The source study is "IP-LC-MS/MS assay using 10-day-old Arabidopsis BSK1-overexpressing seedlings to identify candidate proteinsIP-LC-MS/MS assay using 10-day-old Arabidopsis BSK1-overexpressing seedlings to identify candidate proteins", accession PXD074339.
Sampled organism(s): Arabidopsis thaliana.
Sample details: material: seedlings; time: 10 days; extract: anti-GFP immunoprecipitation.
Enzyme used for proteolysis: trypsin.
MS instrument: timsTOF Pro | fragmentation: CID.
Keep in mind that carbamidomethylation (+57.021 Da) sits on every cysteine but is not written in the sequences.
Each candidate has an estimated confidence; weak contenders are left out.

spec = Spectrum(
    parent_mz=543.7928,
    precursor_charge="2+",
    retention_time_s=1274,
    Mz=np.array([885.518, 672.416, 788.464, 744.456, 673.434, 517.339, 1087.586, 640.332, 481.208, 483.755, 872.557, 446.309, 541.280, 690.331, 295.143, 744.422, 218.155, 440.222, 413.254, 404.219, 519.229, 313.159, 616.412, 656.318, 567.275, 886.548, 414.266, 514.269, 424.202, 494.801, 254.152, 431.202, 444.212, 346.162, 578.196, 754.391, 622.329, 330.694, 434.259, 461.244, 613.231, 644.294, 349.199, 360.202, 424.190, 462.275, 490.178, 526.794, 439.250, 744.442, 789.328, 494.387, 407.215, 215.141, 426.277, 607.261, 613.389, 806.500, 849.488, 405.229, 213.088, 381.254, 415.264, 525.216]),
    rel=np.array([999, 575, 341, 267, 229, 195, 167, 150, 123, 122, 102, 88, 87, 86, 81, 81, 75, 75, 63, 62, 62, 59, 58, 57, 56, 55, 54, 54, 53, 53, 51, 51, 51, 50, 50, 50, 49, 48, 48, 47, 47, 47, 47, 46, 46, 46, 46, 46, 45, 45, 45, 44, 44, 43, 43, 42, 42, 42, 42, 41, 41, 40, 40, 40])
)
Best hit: SNPDGVAVTVK, probability 99%
PTMs: none; Molecular formula: C46H79N13O17; Calculated mass: 1085.5717 Da; Cleavages seen: 6 of 10; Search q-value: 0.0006; Neutral mass: 1085.571 Da; Order taken from the database: S1-N2, V8-K11
Ion assignments:
446.309,y4
517.339,y5
616.412,y6
673.434,y7
788.464,y8
885.518,y9
434.259,y9-18^2
440.222,internal PDGVA